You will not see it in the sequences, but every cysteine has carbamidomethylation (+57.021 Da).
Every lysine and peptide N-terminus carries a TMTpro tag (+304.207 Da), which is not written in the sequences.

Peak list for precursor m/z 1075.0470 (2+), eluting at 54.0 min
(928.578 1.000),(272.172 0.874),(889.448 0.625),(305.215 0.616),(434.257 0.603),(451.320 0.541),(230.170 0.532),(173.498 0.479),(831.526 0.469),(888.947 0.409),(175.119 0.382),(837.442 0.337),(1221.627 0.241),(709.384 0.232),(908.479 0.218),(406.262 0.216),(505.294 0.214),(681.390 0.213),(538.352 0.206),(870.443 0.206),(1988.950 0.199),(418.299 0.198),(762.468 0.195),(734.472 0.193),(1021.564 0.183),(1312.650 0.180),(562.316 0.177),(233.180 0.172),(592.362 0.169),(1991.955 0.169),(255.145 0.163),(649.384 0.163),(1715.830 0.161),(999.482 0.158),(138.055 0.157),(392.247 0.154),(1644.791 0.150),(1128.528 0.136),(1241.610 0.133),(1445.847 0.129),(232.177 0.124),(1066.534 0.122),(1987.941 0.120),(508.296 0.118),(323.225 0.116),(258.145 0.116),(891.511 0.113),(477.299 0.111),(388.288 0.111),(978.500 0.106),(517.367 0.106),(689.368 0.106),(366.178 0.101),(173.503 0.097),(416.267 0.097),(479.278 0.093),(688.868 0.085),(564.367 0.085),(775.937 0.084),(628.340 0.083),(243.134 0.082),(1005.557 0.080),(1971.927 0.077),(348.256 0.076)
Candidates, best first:
1. EAGFQALEEQNQVEPR: 99%
Modified residues: only the fixed ones; Theoretical neutral mass: 2148.0772 Da; Precursor mass error: +1.0 ppm; Share of listed intensity explained: 41%; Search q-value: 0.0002; Observed mass: 2148.079 Da; Order taken from the database: Q10-N11, Q12-E14
Marked peaks: y1 (175.12), y2-NH3 (255.15), y2 (272.17), cleaved tag (305.22), a1 (406.26), b1 (434.26), a2 (477.30), b2 (505.29), b3 (562.32), y5 (628.34), a4 (681.39), b4 (709.38), b5 (837.44), y7 (870.44), b6 (908.48), y8 (999.48), b7 (1021.56), prec-NH3^2 (1066.53), y9 (1128.53), y10 (1241.61), y11 (1312.65), y14 (1644.79), y15 (1715.83)

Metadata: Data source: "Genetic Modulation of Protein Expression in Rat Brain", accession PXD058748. Sample origin: Rattus norvegicus. The digest was prepared with trypsin. These are HCD spectra acquired on Orbitrap Fusion.